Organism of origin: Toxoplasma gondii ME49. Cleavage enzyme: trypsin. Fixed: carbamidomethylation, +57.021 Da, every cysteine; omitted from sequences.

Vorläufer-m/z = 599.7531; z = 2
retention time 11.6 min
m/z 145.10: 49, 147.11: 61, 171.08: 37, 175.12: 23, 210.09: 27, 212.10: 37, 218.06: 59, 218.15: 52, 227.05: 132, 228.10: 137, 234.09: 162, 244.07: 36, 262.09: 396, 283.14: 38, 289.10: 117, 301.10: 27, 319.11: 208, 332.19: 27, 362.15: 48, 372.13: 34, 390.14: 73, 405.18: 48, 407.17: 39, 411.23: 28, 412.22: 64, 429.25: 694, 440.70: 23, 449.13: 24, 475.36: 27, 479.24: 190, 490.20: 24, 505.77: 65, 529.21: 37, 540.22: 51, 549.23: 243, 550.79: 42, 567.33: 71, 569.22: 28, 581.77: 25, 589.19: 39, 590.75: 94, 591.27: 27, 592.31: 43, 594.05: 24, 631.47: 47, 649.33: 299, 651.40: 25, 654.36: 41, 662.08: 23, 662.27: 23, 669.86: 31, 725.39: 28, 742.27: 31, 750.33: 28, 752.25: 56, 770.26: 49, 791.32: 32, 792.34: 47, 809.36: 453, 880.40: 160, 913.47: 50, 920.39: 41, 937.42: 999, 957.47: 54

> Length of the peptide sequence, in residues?
Peptide length = 11 residues.

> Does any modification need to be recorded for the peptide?
No, none to report.

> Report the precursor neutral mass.
By the relation M = (m/z − 1.00728) × 2, M is 1197.492 Da.

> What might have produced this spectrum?
TCGACGYPNAK
Estimated probability: 0.99

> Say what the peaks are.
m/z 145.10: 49 none, 147.11: 61 y1, 171.08: 37 none, 175.12: 23 none, 210.09: 27 none, 212.10: 37 PN internal, 218.06: 59 CG internal, 218.15: 52 y2, 227.05: 132 none, 228.10: 137 none, 234.09: 162 a2, 244.07: 36 b2-H2O, 262.09: 396 b2, 283.14: 38 PNA internal, 289.10: 117 CGA internal, 301.10: 27 b3-H2O, 319.11: 208 b3, 332.19: 27 y3, 362.15: 48 a4, 372.13: 34 b4-H2O, 390.14: 73 b4, 405.18: 48 y7++, 407.17: 39 none, 411.23: 28 y4-H2O, 412.22: 64 y4-NH3, 429.25: 694 y4, 440.70: 23 y8++, 449.13: 24 CGAC internal, 475.36: 27 none, 479.24: 190 none, 490.20: 24 none, 505.77: 65 none, 529.21: 37 none, 540.22: 51 none, 549.23: 243 y10++, 550.79: 42 none, 567.33: 71 none, 569.22: 28 none, 581.77: 25 none, 589.19: 39 b6-H2O, 590.75: 94 precursor-H2O++, 591.27: 27 none, 592.31: 43 y5, 594.05: 24 none, 631.47: 47 none, 649.33: 299 y6, 651.40: 25 none, 654.36: 41 none, 662.08: 23 none, 662.27: 23 none, 669.86: 31 none, 725.39: 28 none, 742.27: 31 a7, 750.33: 28 none, 752.25: 56 b7-H2O, 770.26: 49 b7, 791.32: 32 none, 792.34: 47 y7-NH3, 809.36: 453 y7, 880.40: 160 y8, 913.47: 50 none, 920.39: 41 y9-NH3, 937.42: 999 y9, 957.47: 54 none